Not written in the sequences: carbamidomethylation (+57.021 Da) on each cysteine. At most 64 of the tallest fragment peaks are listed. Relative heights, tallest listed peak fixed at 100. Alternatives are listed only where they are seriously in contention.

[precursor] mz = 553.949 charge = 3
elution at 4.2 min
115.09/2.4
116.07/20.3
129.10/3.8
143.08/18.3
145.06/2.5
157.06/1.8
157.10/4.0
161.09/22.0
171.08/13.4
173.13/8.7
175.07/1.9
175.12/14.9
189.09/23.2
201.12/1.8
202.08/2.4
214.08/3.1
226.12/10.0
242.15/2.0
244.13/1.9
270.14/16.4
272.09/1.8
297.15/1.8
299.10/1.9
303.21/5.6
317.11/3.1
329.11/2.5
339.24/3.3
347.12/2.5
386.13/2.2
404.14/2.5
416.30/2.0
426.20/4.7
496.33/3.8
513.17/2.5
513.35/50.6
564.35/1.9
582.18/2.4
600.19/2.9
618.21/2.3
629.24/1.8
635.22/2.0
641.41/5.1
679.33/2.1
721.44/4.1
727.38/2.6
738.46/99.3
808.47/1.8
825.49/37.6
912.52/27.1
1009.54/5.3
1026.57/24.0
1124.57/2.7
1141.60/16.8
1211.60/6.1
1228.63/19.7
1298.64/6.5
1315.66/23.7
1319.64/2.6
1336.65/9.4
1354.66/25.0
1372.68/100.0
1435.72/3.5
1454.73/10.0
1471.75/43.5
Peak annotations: 175.12 = y1, 303.21 = y2, 416.30 = y3, 513.35 = y4, 641.41 = y5, 738.46 = y6, 825.49 = y7, 912.52 = y8, 1026.57 = y9, 1141.60 = y10, 1228.63 = y11, 1315.66 = y12, 1372.68 = y13, 1471.75 = y14, 189.09 = b2, 496.33 = y4-NH3, 721.44 = y6-NH3, 808.47 = y7-NH3, 1009.54 = y9-NH3, 1124.57 = y10-NH3, 1211.60 = y11-NH3, 1298.64 = y12-NH3, 1354.66 = y13-H2O, 1454.73 = y14-NH3, 727.38 = y14-H2O++, 171.08 = b2-H2O, 270.14 = b3-H2O, 161.09 = a2, 129.10 = int. VG-CO, 145.06 = int. GS, 157.06 = int. SS-H2O, 157.10 = int. VG, 173.13 = int. TV-CO, 175.07 = int. SS, 201.12 = int. TV, 202.08 = int. NS, 226.12 = int. PQ, 244.13 = int. VGS, 299.10 = int. SDN-H2O, 317.11 = int. SDN, 339.24 = int. PLK, 347.12 = int. GSSD, 404.14 = int. SSDN, 564.35 = int. PQPLK
Peptide matches: {"STVGSSDNSSPQPLKR": "very high"}
Modifications: none
Elemental formula: C67H114N22O27

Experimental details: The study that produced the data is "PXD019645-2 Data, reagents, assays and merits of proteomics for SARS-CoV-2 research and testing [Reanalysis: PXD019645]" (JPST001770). Digestion of the proteins employed trypsin. MS used: Orbitrap Fusion Lumos.